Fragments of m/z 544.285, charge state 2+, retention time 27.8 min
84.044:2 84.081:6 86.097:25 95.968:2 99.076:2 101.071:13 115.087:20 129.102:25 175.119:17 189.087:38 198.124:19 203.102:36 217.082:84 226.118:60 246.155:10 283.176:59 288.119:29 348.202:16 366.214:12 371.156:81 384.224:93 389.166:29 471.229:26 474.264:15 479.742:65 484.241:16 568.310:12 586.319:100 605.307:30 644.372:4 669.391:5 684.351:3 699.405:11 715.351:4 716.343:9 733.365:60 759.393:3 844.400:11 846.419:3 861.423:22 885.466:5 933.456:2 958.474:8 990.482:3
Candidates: {"SEATIPGKTPS": "very strong, 99%"}
PTMs: none; Bond coverage: 5 of 10; Protein match: Leydig cell tumor 10 kDa protein homolog (D8Ertd738e, Q8R1F0); Position in protein: 84-94; Protein's organism: Mus musculus; Residues whose order the peaks leave open: S1-E2, P6-T9, P10-S11
Fragment assignments:
| m/z | ion |
|---|---|
| 84.04 | imm. E-H2O |
| 84.08 | imm. K-NH3 |
| 86.10 | imm. L/I |
| 189.09 | a2+ |
| 203.10 | y2+ |
| 217.08 | b2+ |
| 283.18 | int. PGK |
| 288.12 | b3+ |
| 371.16 | b4-H2O+ |
| 384.22 | int. PGKT |
| 389.17 | b4+ |
| 484.24 | b5-H2O+ |
| 568.31 | y6-H2O+ |
| 586.32 | y6+ |
| 699.41 | y7+ |
| 885.47 | b9+ |

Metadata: Sample species: Mus musculus. Conditions of this sample: material: nuclear extract; extract: GFP-trap immunoprecipitate. Peptides were generated by digestion with trypsin. Recorded with HCD fragmentation (instrument: Q Exactive HF-X).